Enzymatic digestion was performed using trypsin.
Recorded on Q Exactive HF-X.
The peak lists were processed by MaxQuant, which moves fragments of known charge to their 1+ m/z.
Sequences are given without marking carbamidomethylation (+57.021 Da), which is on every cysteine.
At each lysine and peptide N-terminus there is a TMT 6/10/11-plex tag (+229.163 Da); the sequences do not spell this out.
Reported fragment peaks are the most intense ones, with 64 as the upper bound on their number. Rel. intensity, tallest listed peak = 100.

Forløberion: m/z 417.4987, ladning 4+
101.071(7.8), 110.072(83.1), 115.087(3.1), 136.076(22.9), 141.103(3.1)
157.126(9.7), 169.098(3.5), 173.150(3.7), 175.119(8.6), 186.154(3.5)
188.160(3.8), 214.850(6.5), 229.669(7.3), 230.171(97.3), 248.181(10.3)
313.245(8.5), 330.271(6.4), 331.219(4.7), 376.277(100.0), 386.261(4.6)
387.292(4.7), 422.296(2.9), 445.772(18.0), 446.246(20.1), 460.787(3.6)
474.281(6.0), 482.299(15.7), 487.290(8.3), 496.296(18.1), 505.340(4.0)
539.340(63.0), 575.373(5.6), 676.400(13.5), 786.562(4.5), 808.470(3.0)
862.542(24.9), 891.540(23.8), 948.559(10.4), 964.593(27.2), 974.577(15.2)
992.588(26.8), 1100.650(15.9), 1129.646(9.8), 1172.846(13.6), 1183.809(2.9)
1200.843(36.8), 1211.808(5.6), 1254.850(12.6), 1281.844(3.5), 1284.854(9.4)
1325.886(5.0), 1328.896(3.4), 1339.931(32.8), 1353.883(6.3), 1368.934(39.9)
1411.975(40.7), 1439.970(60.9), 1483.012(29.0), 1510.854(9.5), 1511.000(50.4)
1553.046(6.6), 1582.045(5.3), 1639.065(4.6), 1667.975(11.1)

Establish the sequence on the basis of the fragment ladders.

The precursor, m/z 417.4987 with charge state 4+, has neutral mass 1665.966 Da.

y series | from C-terminus | start H2O + H+ (19.018):
y1 376.277: +357.259 = K(+229.16)
y2 539.340: +163.063 = Y
y3 676.400: +137.060 = H
Intact peptide (MH+) less the final y ion: 990.57 = an open gap

b series from the N-terminal end, starting value H+ (1.007):
b1 331.219: +330.212 = T with the terminal +229.16
b2 446.246: +115.027 = D

Joining the ladders at b 446.246 and y 676.400: 545.33 = an open gap

Putting the steps together: TD<545.33>HYK. This is not a full sequence.

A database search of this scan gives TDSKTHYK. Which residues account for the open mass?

SK[TMT6plex]T accounts for the 545.33 gap (calc. 545.338).
Its calculated mass is 1665.966 Da, and the precursor gives 1665.966.

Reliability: 0.99
Assigned peaks: 110.072 Imm-H | 136.076 Imm-Y | 230.171 whole tag | 331.219 b_1 | 376.277 y_1 | 445.772 b_4^2 | 446.246 b_2 | 487.290 b_5-18^2 | 496.296 b_5^2 | 539.340 y_2 | 676.400 y_3